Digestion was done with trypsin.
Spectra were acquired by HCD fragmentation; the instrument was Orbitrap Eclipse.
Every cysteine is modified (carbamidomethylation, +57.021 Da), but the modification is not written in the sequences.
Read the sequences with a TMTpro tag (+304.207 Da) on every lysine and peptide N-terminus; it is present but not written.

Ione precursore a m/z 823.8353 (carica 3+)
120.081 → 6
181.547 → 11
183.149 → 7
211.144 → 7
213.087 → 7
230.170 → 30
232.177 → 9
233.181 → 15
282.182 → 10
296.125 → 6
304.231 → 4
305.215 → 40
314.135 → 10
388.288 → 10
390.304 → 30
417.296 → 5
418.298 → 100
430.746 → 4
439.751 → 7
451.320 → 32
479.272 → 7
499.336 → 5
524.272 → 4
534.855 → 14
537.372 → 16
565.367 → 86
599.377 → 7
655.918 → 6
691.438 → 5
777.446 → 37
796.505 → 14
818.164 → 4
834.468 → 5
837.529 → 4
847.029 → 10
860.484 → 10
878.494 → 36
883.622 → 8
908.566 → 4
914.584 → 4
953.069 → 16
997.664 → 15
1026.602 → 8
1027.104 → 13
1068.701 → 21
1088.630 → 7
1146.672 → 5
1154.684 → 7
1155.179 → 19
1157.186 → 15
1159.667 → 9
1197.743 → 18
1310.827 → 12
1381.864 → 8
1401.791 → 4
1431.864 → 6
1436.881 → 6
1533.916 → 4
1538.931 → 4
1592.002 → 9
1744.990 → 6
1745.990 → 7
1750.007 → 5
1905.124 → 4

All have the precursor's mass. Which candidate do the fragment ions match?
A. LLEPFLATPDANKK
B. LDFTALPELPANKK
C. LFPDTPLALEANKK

C: LFPDTPLALEANKK. Totals of matched b and y ions: 9 for A, 9 for B and 25 for C.

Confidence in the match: 0.99
Peaks accounted for: 451.320 = y(1) | 883.622 = y(2) | 997.664 = y(3) | 499.336 = y(3)++ | 1068.701 = y(4) | 534.855 = y(4)++ | 1197.743 = y(5) | 599.377 = y(5)++ | 1310.827 = y(6) | 655.918 = y(6)++ | 1381.864 = y(7) | 691.438 = y(7)++ | 1592.002 = y(9) | 796.505 = y(9)++ | 847.029 = y(10)++ | 1905.124 = y(12) | 953.069 = y(12)++ | 1026.602 = y(13)++ | 418.298 = b(1) | 565.367 = b(2) | 777.446 = b(4) | 878.494 = b(5) | 1088.630 = b(7) | 1159.667 = b(8) | 1401.791 = b(10) | 860.484 = b(5)-H2O | 390.304 = a(1) | 537.372 = a(2) | 818.164 = p-NH3+++ | 183.149 = internal-PL-CO | 211.144 = internal-PL | 213.087 = internal-PD | 282.182 = internal-PLA | 296.125 = internal-PDT-H2O | 314.135 = internal-PDT | 524.272 = internal-PDTPL | 120.081 = immonium F | 305.215 = cleaved tag | 1027.104 = y(13)++ iso1